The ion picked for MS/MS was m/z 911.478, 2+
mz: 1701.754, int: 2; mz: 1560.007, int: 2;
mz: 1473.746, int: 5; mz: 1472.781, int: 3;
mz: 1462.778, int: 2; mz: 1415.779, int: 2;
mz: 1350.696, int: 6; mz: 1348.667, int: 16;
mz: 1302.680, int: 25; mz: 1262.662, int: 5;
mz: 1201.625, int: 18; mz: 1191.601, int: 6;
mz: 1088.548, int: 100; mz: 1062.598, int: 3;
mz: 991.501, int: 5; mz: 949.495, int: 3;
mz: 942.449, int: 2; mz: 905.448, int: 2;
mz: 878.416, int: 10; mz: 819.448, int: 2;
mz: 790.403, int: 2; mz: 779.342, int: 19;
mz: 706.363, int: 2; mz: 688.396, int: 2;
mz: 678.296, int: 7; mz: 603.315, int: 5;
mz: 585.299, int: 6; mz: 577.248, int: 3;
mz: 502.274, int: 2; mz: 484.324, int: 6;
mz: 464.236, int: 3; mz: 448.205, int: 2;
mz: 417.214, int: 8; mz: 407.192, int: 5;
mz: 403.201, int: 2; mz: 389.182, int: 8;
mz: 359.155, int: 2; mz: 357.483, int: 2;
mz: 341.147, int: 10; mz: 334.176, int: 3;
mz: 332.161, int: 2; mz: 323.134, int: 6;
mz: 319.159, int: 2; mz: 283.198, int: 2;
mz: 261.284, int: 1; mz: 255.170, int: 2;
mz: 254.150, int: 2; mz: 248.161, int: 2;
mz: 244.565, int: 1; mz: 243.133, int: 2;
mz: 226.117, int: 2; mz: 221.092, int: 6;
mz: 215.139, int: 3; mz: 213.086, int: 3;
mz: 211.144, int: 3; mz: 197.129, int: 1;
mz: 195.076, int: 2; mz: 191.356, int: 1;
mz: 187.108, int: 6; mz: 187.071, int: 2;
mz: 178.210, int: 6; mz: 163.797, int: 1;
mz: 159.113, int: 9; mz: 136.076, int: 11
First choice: SVYGLTLPLVTTEEGDK
ID confidence: 0.99
Elemental formula: C81H132N18O29; Calculated mass: 1820.9408 Da; Explained intensity: 67%; Backbone bonds with an ion: 13 of 16; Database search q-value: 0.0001; Residues the ladder does not order: S1-V2, G15-K17
Fragment assignments:
mz: 1701.754, int: 2 "unassigned"; mz: 1560.007, int: 2 "unassigned";
mz: 1473.746, int: 5 "unassigned"; mz: 1472.781, int: 3 "y14+";
mz: 1462.778, int: 2 "unassigned"; mz: 1415.779, int: 2 "y13+";
mz: 1350.696, int: 6 "unassigned"; mz: 1348.667, int: 16 "unassigned";
mz: 1302.680, int: 25 "y12+"; mz: 1262.662, int: 5 "unassigned";
mz: 1201.625, int: 18 "y11+"; mz: 1191.601, int: 6 "unassigned";
mz: 1088.548, int: 100 "y10+"; mz: 1062.598, int: 3 "unassigned";
mz: 991.501, int: 5 "y9+"; mz: 949.495, int: 3 "unassigned";
mz: 942.449, int: 2 "unassigned"; mz: 905.448, int: 2 "unassigned";
mz: 878.416, int: 10 "y8+"; mz: 819.448, int: 2 "unassigned";
mz: 790.403, int: 2 "unassigned"; mz: 779.342, int: 19 "y7+";
mz: 706.363, int: 2 "unassigned"; mz: 688.396, int: 2 "unassigned";
mz: 678.296, int: 7 "y6+"; mz: 603.315, int: 5 "b6-H2O+";
mz: 585.299, int: 6 "unassigned"; mz: 577.248, int: 3 "y5+";
mz: 502.274, int: 2 "b5-H2O+"; mz: 484.324, int: 6 "unassigned";
mz: 464.236, int: 3 "unassigned"; mz: 448.205, int: 2 "y4+";
mz: 417.214, int: 8 "unassigned"; mz: 407.192, int: 5 "b4+";
mz: 403.201, int: 2 "unassigned"; mz: 389.182, int: 8 "b4-H2O+";
mz: 359.155, int: 2 "unassigned"; mz: 357.483, int: 2 "unassigned";
mz: 341.147, int: 10 "unassigned"; mz: 334.176, int: 3 "internal-YGL";
mz: 332.161, int: 2 "b3-H2O+"; mz: 323.134, int: 6 "unassigned";
mz: 319.159, int: 2 "y3+"; mz: 283.198, int: 2 "unassigned";
mz: 261.284, int: 1 "unassigned"; mz: 255.170, int: 2 "unassigned";
mz: 254.150, int: 2 "unassigned"; mz: 248.161, int: 2 "unassigned";
mz: 244.565, int: 1 "unassigned"; mz: 243.133, int: 2 "unassigned";
mz: 226.117, int: 2 "unassigned"; mz: 221.092, int: 6 "internal-YG";
mz: 215.139, int: 3 "internal-LT"; mz: 213.086, int: 3 "unassigned";
mz: 211.144, int: 3 "internal-LP"; mz: 197.129, int: 1 "internal-LT-H2O";
mz: 195.076, int: 2 "unassigned"; mz: 191.356, int: 1 "unassigned";
mz: 187.108, int: 6 "b2+"; mz: 187.071, int: 2 "internal-EG";
mz: 178.210, int: 6 "unassigned"; mz: 163.797, int: 1 "unassigned";
mz: 159.113, int: 9 "a2+"; mz: 136.076, int: 11 "imm(Y)"

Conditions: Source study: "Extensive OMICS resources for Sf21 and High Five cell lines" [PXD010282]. Species in the dataset: Spodoptera frugiperda and Trichoplusia ni. The sample: strain: High Five; material: cells; extract: tryptic peptides, high pH reversed-phase prefractionated; method: MaxQuant Andromeda peak list, HCD FTMS. Proteolytic enzyme: trypsin. Charge deconvolution was applied to those fragments whose charge was readable.